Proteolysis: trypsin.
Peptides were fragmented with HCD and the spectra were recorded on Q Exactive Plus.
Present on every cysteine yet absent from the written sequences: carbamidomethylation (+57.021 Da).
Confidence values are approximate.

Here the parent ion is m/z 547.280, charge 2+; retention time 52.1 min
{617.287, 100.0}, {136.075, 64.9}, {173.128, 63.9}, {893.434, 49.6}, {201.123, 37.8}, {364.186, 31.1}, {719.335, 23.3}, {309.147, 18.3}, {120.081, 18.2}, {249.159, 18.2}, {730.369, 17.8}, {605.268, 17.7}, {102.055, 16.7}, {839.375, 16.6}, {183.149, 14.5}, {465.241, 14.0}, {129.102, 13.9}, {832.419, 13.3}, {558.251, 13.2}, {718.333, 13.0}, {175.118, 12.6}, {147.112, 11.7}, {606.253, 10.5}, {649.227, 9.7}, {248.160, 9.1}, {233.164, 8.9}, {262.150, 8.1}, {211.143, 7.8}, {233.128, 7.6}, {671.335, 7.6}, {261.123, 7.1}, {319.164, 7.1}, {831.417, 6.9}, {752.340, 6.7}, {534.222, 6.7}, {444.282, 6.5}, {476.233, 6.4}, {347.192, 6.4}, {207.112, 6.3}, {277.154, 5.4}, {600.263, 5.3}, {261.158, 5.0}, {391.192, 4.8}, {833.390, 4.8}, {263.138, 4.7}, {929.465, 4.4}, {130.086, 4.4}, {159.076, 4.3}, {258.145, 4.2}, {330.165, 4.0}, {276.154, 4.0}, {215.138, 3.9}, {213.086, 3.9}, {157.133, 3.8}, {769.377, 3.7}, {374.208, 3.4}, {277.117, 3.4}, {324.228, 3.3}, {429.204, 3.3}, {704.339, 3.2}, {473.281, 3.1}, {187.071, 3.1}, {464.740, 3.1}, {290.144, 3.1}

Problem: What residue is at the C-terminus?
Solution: R = arginine.

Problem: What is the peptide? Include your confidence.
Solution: SIYIPEESR
Estimated probability: 99%
Runners-up: n/a

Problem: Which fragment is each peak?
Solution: imm E 102.06; imm Y 136.08; a2 173.13; y1 175.12; IP-CO internal 183.15; b2 201.12; IP internal 211.14; IY-CO internal 249.16; y2 262.15; IY internal 277.15; y5++ 309.15; b3 364.19; YIP internal 374.21; y3 391.19; y5-NH3 600.26; y5 617.29; y6 730.37; y7 893.43
Probable second peptide in the scan: NKDAELESFEEAEK (3+), giving y1 147.11; y2 276.15; y3 347.19; y4 476.23; b5 558.25; b6 671.34; y6 752.34; y7 839.38